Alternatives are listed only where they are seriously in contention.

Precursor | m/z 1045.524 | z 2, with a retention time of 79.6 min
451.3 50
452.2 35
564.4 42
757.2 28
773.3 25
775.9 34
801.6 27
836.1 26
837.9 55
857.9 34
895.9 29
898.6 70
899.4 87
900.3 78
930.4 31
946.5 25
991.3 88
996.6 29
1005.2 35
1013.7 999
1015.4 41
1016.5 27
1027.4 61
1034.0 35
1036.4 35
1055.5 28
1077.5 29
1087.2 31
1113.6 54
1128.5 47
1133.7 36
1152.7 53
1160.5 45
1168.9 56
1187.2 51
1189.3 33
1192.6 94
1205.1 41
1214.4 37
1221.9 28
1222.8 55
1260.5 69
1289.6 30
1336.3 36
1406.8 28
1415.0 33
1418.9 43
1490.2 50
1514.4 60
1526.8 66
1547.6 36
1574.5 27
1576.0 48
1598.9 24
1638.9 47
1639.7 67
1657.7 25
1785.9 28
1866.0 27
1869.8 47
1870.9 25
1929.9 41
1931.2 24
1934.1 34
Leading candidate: [+304.2071]-FGYEEM[+15.9949]DNGYLK[+304.2071] - 99%
Modifications: a TMTpro tag on the N-terminus, oxidation on M6 and a TMTpro tag on K12 | Calculated monoisotopic mass: 2089.0323 Da | Intensity explained: 44% | Cleavages seen: 8 of 11 | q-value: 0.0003 | Precursor neutral mass: 2089.033 Da
Peak identities: {"y6": 1013.7, "b7": 1192.6, "y5": 898.6, "b11": 1639.7, "b10": 1526.8, "y1": 451.3, "y11": 1638.9, "y9": 1418.9, "y2": 564.4, "b5": 930.4, "b6": 1077.5, "y6-17": 996.6, "b4": 801.6}

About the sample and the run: The sample under study is from Mus musculus. The sample was digested using trypsin. Which instrument and fragmentation? Orbitrap Eclipse and CID. Expect fragment mass errors of up to 0.5 m/z.